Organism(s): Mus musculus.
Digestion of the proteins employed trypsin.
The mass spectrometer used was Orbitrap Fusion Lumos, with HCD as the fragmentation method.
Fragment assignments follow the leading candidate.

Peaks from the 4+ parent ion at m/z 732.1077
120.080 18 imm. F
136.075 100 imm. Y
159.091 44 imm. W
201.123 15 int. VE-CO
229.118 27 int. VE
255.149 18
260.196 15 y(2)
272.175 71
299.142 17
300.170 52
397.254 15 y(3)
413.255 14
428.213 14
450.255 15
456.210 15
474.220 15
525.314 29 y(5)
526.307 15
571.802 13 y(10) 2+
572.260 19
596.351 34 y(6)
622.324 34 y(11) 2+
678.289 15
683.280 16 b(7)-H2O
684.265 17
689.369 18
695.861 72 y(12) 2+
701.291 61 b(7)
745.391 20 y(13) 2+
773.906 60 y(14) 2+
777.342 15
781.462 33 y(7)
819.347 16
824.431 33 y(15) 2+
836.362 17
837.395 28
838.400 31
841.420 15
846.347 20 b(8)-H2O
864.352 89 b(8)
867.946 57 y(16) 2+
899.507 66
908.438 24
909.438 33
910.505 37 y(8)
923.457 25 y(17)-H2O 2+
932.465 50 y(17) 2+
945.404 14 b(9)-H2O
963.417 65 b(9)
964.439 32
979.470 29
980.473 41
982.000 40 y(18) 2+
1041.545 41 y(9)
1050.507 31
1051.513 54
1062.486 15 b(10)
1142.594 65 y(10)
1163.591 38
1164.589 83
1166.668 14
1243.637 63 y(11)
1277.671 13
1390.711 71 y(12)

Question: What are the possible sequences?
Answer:
* WGEAGAEYVVESTGVFTTMEK[+57.0215]AGAHLK	strong

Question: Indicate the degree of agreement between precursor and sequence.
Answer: theoretical_mz=732.1076; error=+0.1 ppm.

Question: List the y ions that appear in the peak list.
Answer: y2, y3, y5, y6, y7, y8, y9, y10, y11, y12, y13, y14, y15, y16, y17 and y18.

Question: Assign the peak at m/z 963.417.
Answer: The signal at m/z 963.417 is annotated b(9): the first 9 residues (WGEAGAEYV), charge 1+.

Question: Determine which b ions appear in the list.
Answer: b7, b8, b9 and b10.